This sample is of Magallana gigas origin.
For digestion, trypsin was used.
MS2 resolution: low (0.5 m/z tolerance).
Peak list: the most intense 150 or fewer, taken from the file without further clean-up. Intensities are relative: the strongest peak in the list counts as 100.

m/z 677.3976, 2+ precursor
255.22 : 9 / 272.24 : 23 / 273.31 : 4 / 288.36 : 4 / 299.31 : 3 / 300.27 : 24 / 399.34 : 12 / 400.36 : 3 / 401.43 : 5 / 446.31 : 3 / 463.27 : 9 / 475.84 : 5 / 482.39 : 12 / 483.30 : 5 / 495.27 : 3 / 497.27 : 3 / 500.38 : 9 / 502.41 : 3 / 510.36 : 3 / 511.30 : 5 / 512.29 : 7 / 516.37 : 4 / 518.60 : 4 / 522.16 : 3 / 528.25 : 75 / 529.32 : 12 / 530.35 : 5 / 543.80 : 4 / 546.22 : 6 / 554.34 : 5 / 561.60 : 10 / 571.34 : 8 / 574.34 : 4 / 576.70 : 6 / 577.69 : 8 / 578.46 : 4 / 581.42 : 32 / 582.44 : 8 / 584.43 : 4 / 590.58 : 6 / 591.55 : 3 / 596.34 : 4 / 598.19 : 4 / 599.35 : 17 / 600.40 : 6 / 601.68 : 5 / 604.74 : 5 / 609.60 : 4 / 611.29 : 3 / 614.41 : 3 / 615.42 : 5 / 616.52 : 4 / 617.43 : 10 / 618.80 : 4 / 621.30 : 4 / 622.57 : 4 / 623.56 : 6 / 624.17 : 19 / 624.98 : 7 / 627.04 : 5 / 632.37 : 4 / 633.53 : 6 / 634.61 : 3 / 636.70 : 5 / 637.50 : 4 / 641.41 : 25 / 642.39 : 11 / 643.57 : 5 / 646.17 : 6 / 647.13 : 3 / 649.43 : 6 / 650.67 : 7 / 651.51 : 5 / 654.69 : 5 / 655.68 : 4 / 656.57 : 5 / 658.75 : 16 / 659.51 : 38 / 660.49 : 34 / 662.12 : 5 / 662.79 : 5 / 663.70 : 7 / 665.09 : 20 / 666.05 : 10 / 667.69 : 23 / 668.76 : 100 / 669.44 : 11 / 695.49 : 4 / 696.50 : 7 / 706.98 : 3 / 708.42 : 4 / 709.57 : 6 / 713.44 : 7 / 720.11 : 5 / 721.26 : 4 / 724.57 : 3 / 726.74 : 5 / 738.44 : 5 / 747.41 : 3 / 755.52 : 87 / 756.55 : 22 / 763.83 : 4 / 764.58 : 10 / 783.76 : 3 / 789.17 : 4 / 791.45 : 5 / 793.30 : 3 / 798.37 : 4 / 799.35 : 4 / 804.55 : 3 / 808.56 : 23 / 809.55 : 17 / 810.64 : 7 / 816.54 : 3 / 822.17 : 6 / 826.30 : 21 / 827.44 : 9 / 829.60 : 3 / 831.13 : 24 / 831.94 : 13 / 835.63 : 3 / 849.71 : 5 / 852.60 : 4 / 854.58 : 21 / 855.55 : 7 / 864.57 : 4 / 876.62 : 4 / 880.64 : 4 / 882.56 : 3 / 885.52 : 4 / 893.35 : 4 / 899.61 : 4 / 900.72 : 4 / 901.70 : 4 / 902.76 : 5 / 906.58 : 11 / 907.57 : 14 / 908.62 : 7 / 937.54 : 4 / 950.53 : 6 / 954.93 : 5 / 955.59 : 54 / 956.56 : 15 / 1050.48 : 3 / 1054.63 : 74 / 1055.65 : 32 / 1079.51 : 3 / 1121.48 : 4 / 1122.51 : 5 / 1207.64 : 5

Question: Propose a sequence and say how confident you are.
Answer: WIVTVNLPANVK
Estimated confidence: 99%

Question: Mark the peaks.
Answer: [(668.76, "precursor-H2O(2+)"), (755.52, "y7"), (528.25, "y5"), (1054.63, "y10"), (955.59, "y9"), (581.42, "b5-H2O"), (1055.65, "y10 iso1"), (641.41, "y6"), (300.27, "b2"), (272.24, "a2"), (808.56, "b7-H2O"), (756.55, "y7 iso1"), (826.30, "b7"), (854.58, "y8"), (599.35, "b5"), (956.56, "y9 iso1"), (529.32, "y5 iso1"), (399.34, "b3"), (482.39, "b4-H2O"), (906.58, "b8-NH3"), (642.39, "y6 iso1"), (500.38, "b4"), (827.44, "b7 iso1"), (571.34, "a5"), (582.44, "b5-H2O iso1"), (855.55, "y8 iso1"), (713.44, "b6"), (600.40, "b5 iso1"), (1207.64, "b11"), (483.30, "b4-H2O iso1"), (400.36, "b3 iso1")]

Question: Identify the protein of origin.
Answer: CBM20 domain-containing protein (A0A8W8K8N0), residues 104 to 115 (not unique: other genes encoding it, 5).

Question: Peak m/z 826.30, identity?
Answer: At m/z 826.30 the ion is b7, which denotes the first 7 residues (WIVTVNL), charge 1+.